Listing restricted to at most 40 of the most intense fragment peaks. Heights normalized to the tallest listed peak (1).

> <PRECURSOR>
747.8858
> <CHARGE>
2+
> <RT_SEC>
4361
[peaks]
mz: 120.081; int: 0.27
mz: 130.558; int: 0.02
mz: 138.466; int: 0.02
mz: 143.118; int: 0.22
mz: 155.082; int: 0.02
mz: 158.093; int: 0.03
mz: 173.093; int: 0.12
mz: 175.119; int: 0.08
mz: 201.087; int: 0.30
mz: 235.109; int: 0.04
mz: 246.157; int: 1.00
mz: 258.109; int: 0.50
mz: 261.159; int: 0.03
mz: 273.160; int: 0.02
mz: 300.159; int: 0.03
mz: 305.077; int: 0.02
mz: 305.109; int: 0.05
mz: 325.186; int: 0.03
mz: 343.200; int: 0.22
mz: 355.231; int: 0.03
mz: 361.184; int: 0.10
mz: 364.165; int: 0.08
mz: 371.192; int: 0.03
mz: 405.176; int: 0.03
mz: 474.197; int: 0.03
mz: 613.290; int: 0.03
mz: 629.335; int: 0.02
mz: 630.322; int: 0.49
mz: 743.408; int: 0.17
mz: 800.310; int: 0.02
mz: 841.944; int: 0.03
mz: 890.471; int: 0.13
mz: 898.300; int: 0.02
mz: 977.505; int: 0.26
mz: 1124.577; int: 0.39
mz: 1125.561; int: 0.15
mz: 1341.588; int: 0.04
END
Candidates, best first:
* AEGIFSFLPATN(+0.98)AR (confident)
Modifications: deamidation on N12
Molecular formula: C68H103N17O21
Error: +3.7 ppm
Share of listed intensity explained: 82%
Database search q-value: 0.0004
Organism: Sordaria macrospora
Labelled peaks: y2 = 246.157, b3 = 258.109, y6 = 630.322, y10 = 1124.577, b2 = 201.087, immonium F = 120.081, y9 = 977.505, a4 = 343.200, y7 = 743.408, y8 = 890.471, a2 = 173.093, y3 = 361.184, y1 = 175.119, int FS = 235.109, b4 = 371.192, y1-NH3 = 158.093, y6-NH3 = 613.290, int IF = 261.159

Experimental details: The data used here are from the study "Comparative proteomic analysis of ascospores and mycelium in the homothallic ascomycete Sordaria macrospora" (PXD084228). organism=Sordaria macrospora. Sample details: genotype: wild type; medium: SWG medium. Cleavage enzyme: trypsin. Acquisition: HCD on Q Exactive HF.